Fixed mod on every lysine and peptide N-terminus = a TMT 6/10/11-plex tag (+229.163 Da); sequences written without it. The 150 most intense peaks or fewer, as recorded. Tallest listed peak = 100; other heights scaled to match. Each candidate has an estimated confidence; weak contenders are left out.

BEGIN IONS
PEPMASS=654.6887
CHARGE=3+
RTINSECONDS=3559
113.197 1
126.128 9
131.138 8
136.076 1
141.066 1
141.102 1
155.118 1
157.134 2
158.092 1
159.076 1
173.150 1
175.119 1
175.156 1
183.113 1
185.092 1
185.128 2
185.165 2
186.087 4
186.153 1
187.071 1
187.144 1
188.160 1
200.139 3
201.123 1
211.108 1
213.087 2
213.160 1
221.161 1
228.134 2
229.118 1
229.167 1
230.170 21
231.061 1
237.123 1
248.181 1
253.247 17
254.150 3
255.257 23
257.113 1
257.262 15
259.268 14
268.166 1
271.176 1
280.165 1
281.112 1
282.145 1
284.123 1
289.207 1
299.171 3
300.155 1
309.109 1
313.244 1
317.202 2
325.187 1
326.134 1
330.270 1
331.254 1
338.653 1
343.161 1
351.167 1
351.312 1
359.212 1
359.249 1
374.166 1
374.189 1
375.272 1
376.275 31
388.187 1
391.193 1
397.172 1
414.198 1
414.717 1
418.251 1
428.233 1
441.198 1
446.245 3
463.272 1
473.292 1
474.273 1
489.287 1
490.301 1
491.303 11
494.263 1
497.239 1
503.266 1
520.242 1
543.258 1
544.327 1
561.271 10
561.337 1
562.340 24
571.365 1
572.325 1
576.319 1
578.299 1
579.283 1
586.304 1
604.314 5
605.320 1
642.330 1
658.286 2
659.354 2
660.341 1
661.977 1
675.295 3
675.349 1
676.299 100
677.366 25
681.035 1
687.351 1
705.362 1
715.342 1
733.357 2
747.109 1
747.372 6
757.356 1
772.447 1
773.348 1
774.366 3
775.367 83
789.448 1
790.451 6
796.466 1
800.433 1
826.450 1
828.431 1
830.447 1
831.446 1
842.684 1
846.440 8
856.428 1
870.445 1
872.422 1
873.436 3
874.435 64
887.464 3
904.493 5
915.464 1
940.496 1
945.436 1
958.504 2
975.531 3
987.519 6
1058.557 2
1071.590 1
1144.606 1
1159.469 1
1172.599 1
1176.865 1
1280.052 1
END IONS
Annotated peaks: reporter ion 126.128, reporter ion 131.138, int. IA-CO 157.134, int. AN-CO 158.092, int. DA-CO 159.076, int. IA 185.128, int. VI-CO 185.165, int. AN 186.087, int. DA 187.071, int. NL-CO 200.139, int. LD-CO 201.123, int. VI 213.160, int. NL 228.134, int. LD 229.118, tag ion 230.170, int. DD 231.061, a1 289.207, int. IAN 299.171, int. LDA 300.155, b1 317.202, int. NLD 343.161, y1-NH3 359.249, y1 376.275, int. ANLD 414.198, a2 418.251, b2-H2O 428.233, b2 446.245, y2-H2O 473.292, y2-NH3 474.273, y2 491.303, b3-H2O 543.258, y3-H2O 544.327, b3 561.271, y3 562.340, b4-H2O 658.286, y4-H2O 659.354, y4-NH3 660.341, b4 676.299, y4 677.366, a5 747.372, b5-H2O 757.356, y5-H2O 772.447, b5 775.367, y5 790.451, a6 846.440, b6-H2O 856.428, b6 874.435, y6-NH3 887.464, y6 904.493, y7-NH3 958.504, y7 975.531, b7 987.519, b8 1058.557, y8-NH3 1071.590, a9 1144.606, b9 1172.599
Proposed peptide: SEDDVVIANLDADK
Est. probability: 0.99
Mods: only the fixed ones
Bonds covered: 13 of 13
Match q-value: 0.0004
From protein: protein disulfide-isomerase (KIW84_064444, A0A9D4WBQ9)
Protein's organism: Pisum sativum
Stretches of unproven order: none

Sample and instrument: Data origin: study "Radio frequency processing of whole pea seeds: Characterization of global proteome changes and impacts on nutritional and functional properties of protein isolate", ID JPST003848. Source species: Lathyrus oleraceus subsp. oleraceus. Recorded for this sample: material: seed protein isolate. The sample was digested using trypsin. Instrument: Q Exactive.